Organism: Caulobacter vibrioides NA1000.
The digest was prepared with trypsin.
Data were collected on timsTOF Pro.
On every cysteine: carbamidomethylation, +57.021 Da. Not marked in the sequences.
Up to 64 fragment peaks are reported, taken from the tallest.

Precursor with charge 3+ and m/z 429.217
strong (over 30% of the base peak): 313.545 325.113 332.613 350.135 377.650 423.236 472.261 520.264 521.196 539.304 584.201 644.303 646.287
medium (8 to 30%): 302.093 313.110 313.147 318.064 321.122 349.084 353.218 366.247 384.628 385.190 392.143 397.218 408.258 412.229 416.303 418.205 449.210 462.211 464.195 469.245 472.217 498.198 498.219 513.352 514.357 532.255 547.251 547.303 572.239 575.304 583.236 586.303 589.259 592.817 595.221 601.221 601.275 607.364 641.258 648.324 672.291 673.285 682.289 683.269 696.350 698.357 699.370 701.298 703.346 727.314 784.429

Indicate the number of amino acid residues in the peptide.
Length: 13 residues.

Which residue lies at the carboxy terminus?
That is arginine (R).

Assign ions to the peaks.
418.205 -> y4+, 532.255 -> y5+ +N, 589.259 -> y6+ +G, 646.287 -> y7+ +G, 520.264 -> y11++, 472.261 -> b4+, 572.239 -> y6-NH3+, 408.258 -> b4-CH4SO+, 547.251 -> b12-H2O++

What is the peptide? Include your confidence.
M[Oxidation]VKPPAGGNEGGR (confidence 99%)

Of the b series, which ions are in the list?
b4.

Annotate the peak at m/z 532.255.
The peak at m/z 532.255 is the ion y5+, which here means the last 5 residues (NEGGR), charge 1+.

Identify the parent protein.
Ribosomal RNA large subunit methyltransferase E (rlmE, Q9A7V4), residues 1 to 13.